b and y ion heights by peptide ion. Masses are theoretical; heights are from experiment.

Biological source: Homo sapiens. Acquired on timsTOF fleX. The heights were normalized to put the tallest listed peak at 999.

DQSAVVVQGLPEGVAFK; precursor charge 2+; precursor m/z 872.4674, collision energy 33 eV
[365.218,346] <y3>|[402.162,163] <b4>|[501.230,942] <b5>|[600.299,534] <b6>|[699.367,339] <b7>
[747.404,716] <y7>|[827.426,333] <b8>|[860.488,157] <y8>|[884.447,628] <b9>|[917.509,999] <y9>
[997.531,515] <b10>|[1045.568,547] <y10>|[1144.636,245] <y11>|[1243.704,496] <y12>|[1342.773,220] <y13>
[1450.754,239] <b15>|[1500.842,339] <y15>

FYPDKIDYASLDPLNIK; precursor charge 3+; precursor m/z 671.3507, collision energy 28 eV
[311.139,577] <b2>|[350.205,593] <y6²⁺>|[521.748,162] <b8²⁺>|[523.219,317] <b4>|[584.377,625] <y5>
[600.782,406] <b10²⁺>|[699.404,333] <y6>|[714.838,414] <b12²⁺>|[812.488,260] <y7>|[851.457,999] <y15²⁺>
[899.520,455] <y8>|[932.988,414] <y16²⁺>|[970.557,422] <y9>|[1042.488,390] <b8>|[1361.731,309] <y12>
[1428.668,528] <b12>

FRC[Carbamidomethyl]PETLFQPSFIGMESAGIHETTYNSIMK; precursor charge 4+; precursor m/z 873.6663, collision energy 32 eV
[396.179,168] <b6²⁺>|[452.721,238] <b7²⁺>|[464.207,212] <b3>|[478.269,122] <y4>|[526.255,290] <b8²⁺>
[590.284,463] <b9²⁺>|[638.811,295] <b10²⁺>|[682.327,207] <b11²⁺>|[690.303,171] <b5>|[697.343,65] <y12²⁺>
[755.861,137] <b12²⁺>|[791.350,132] <b6>|[812.403,417] <b13²⁺>|[840.898,292] <y15²⁺>|[840.914,150] <b14²⁺>
[856.423,166] <y7>|[904.435,313] <b7>|[906.419,251] <y16²⁺>|[906.434,158] <b15²⁺>|[934.930,233] <y17²⁺>
[957.471,135] <y8>|[991.471,197] <y18²⁺>|[1051.503,179] <b8>|[1065.006,318] <y19²⁺>|[1086.514,155] <y9>
[1108.522,158] <y20²⁺>|[1157.048,999] <y21²⁺>|[1179.562,202] <b9>|[1221.077,191] <y22²⁺>|[1294.612,132] <y23²⁺>
[1336.657,127] <y11>

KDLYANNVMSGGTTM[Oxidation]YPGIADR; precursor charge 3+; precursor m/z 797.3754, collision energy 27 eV
[314.674,535] <y6²⁺>|[361.183,330] <y3>|[396.206,478] <y7²⁺>|[459.738,143] <b8²⁺>|[520.247,277] <y9²⁺>
[520.277,100] <b4>|[531.289,225] <y5>|[568.774,401] <b10²⁺>|[570.771,167] <y10²⁺>|[591.314,335] <b5>
[597.285,373] <b11²⁺>|[599.282,416] <y11²⁺>|[625.795,330] <b12²⁺>|[627.793,368] <y12²⁺>|[628.341,999] <y6>
[671.309,354] <y13²⁺>|[676.319,425] <b13²⁺>|[705.357,287] <b6>|[726.843,392] <b14²⁺>|[736.829,421] <y14²⁺>
[786.363,359] <y15²⁺>|[791.405,306] <y7>|[800.361,483] <b15²⁺>|[819.400,325] <b7>|[881.892,301] <b16²⁺>
[900.406,320] <y17²⁺>|[918.468,306] <b8>|[930.419,282] <b17²⁺>|[935.925,272] <y18²⁺>|[938.440,392] <y8>
[958.930,526] <b18²⁺>|[1015.471,301] <b19²⁺>|[1017.456,272] <y19²⁺>|[1039.488,196] <y9>|[1049.508,430] <b9>
[1050.990,373] <b20²⁺>|[1136.541,574] <b10>|[1140.535,215] <y10>|[1197.557,163] <y11>|[1341.610,225] <y13>
[1351.631,220] <b13>|[1599.714,115] <b15>